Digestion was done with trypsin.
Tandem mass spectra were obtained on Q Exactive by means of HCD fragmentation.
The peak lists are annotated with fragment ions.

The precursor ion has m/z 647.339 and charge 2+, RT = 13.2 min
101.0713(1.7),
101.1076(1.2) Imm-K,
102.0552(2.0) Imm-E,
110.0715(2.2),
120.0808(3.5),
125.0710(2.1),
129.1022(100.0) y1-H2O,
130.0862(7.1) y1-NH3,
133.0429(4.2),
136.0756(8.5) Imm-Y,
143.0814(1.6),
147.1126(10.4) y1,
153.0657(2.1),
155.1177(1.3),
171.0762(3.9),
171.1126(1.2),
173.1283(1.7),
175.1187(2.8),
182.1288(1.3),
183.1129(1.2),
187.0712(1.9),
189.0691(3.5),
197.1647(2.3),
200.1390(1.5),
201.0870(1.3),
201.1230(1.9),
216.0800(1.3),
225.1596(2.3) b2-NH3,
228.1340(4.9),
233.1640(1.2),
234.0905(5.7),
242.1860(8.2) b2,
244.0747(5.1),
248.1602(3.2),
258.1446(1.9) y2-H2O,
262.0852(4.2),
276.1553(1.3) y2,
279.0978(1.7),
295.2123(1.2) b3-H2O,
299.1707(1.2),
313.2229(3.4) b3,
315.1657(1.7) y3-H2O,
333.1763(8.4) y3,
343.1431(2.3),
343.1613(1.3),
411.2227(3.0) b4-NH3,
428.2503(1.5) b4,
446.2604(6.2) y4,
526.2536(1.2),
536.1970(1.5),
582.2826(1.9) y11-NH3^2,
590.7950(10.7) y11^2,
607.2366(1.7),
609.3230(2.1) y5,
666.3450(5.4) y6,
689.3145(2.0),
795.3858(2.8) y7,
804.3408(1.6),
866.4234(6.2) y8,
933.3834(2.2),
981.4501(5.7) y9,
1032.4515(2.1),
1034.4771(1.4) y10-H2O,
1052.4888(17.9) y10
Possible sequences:
* LKADAEGYLGEK	99%
PTMs: none
Formula: C57H92N14O20
Monoisotopic mass: 1292.6612 Da
Explained intensity: 72%
Bond coverage: 11 of 11
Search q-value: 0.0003
Neutral mass: 1292.663 Da